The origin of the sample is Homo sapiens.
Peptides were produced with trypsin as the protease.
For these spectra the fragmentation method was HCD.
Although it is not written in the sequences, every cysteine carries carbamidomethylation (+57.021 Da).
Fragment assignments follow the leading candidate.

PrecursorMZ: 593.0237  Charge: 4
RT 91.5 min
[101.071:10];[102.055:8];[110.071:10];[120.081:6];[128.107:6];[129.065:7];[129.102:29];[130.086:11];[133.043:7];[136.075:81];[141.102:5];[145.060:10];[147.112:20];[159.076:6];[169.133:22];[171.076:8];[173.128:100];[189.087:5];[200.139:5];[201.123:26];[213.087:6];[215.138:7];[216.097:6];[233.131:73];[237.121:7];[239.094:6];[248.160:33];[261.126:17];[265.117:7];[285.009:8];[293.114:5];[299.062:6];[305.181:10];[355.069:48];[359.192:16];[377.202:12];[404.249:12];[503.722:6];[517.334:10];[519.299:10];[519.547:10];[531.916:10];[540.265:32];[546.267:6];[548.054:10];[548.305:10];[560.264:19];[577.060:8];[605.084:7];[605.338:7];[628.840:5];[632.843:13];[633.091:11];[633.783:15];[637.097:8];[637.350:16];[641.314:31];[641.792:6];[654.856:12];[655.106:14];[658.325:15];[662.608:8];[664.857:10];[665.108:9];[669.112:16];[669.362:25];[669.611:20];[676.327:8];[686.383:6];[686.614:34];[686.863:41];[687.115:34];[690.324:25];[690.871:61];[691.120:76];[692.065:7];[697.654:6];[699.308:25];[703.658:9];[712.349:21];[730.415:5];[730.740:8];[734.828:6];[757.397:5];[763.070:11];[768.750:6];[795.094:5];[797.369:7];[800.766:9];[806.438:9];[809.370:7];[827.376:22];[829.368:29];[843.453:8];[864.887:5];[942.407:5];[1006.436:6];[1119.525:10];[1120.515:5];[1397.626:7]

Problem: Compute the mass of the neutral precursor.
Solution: Using (m/z − 1.00728) × 4, the mass is 2368.066 Da.

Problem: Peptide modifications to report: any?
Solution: The answer is yes: oxidation on M1.

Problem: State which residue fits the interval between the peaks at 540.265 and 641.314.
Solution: With a residue mass of 101.048, threonine (T) matches the gap of 101.049.

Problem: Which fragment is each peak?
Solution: y1 = 147.112; y2 = 248.160; y3 = 377.202; y4 = 540.265; y5 = 641.314; y6 = 712.349; y7 = 827.376; y17+++ = 703.658; b2 = 261.126; b10++ = 633.783; b11++ = 690.324; b13++ = 829.368; b14++ = 864.887; y1-H2O = 129.102; y1-NH3 = 130.086; y3-H2O = 359.192; y7-H2O = 809.370; a2 = 233.131; internal KDCR = 560.264; imm E = 102.055; imm C(cam) = 133.043; imm Y = 136.075

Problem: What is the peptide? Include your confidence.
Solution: M(+15.99)LPDKDCRYALYDATYETK [confident]

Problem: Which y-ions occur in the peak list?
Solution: y1, y2, y3, y4, y5, y6, y7 and y17.

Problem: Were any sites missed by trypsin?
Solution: 2 missed: after K5 and R8.

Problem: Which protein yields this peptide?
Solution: Cofilin-1 (CFL1, P23528), residues 74 to 92.